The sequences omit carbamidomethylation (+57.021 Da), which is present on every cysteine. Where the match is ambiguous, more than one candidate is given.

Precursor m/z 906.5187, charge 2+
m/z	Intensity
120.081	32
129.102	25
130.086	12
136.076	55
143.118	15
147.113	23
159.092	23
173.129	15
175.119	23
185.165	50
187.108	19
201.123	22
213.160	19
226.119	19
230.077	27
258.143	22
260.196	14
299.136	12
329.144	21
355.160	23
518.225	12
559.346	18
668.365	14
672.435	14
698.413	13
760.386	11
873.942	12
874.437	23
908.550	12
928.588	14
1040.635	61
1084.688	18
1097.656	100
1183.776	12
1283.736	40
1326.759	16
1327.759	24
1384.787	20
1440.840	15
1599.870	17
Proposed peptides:
#1 VIGGTTWGPGTIIADIIK (confidence 99%)
Mods: none; Mass error: +2.0 ppm; Intensity explained: 46%; Bonds covered: 9 of 17; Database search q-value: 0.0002; Order not shown by the fragments: V1-I2, G3-T5, P9-I12, A14-I16
Matched peaks:
129.102 → y1-H2O
130.086 → y1-NH3
147.113 → y1
159.092 → W immonium
185.165 → a2
213.160 → b2
260.196 → y2
559.346 → y5
672.435 → y6
1040.635 → y10
1097.656 → y11
1283.736 → y12
1384.787 → y13
1599.870 → y16

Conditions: Conditions of this sample: organism: Metallosphaera javensis; material: whole cells; treatment: none (host monoculture). Protein digestion was performed with trypsin. The instrument was Orbitrap Exploris 480, and the fragmentation method was HCD.